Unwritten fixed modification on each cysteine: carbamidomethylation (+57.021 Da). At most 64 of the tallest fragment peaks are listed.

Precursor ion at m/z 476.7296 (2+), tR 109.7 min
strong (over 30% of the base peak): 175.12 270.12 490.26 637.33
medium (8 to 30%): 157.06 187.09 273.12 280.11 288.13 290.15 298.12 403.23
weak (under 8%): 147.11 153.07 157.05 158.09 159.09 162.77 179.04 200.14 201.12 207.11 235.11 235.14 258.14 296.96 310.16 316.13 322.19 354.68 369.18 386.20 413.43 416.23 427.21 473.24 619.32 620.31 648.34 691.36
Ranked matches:
1) EWFSLDR (confidence 99%)
Chemical formula: C44H61N11O13
Calculated monoisotopic mass: 951.4450 Da
Mass error: -0.4 ppm
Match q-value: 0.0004
Ion assignments:
158.09  y1-NH3
159.09  immonium W
175.12  y1
201.12  int SL
207.11  int FS-CO
235.11  int FS
273.12  y2-NH3
288.13  a2
290.15  y2
298.12  b2-H2O
310.16  y5-H2O²⁺
316.13  b2
386.20  y3-NH3
403.23  y3
473.24  y4-NH3
490.26  y4
619.32  y5-H2O
637.33  y5

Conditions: Sample details: organism: Bdellovibrio bacteriovorus; material: cells; extract: whole cell extract; method: Q Exactive, HCD, 120 min gradient. Peptides were generated by digestion with trypsin. Fragment ions were generated by HCD.